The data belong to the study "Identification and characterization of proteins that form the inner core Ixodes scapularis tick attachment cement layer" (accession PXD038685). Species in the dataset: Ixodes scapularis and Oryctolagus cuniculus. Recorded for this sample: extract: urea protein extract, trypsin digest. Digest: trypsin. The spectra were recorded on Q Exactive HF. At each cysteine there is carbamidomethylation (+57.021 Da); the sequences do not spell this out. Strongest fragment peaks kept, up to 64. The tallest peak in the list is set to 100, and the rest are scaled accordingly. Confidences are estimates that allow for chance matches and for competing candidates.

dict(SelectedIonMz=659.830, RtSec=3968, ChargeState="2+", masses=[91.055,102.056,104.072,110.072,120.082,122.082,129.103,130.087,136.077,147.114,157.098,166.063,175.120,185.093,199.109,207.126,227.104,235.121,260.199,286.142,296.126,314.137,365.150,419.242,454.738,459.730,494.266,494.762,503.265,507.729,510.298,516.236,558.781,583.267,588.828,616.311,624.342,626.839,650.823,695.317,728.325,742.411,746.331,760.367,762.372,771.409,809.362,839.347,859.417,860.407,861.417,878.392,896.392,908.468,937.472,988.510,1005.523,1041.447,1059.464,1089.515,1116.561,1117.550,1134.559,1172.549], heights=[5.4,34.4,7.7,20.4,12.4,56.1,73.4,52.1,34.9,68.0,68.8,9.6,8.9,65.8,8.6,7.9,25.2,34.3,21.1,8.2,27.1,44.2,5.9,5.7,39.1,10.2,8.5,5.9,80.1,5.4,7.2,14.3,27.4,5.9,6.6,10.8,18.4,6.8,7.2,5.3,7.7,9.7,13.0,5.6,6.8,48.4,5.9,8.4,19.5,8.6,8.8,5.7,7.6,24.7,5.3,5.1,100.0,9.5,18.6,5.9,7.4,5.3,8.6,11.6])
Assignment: SPEPHFNSYIK
Confidence: near certain
Chemical formula: C61H87N15O18; Calculated mass: 1317.6354 Da; Intensity explained: 82%; Bond coverage: 10 of 10; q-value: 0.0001; Source protein: Secreted protein, putative (8033134, B7PY91); Residues: 292-302; Taxon: Ixodes scapularis; Neutral mass: 1317.645 Da; Order not shown by the fragments: none
Annotated peaks:
y1: 147.114
y2: 260.199
y4: 510.298
y5: 624.342
y6: 771.409
y7: 908.468
y7^2+: 454.738
y8: 1005.523
y8^2+: 503.265
y9: 1134.559
y10^2+: 616.311
b2: 185.093
b3: 314.137
b6: 695.317
b7: 809.362
b8: 896.392
b9: 1059.464
b10: 1172.549
y1-18: 129.103
y1-17: 130.087
y9-18: 1116.561
y9-17: 1117.550
y9-18^2+: 558.781
b3-18: 296.126
b8-18: 878.392
b9-18: 1041.447
a2: 157.098
a3: 286.142
prec-18^2+: 650.823
int PE-28: 199.109
int PH-28: 207.126
int PE: 227.104
int PH: 235.121
int NSY: 365.150
int PHFNS: 583.267
int PHFNSY: 746.331
immonium E: 102.056
immonium H: 110.072
immonium F: 120.082
immonium Y: 136.077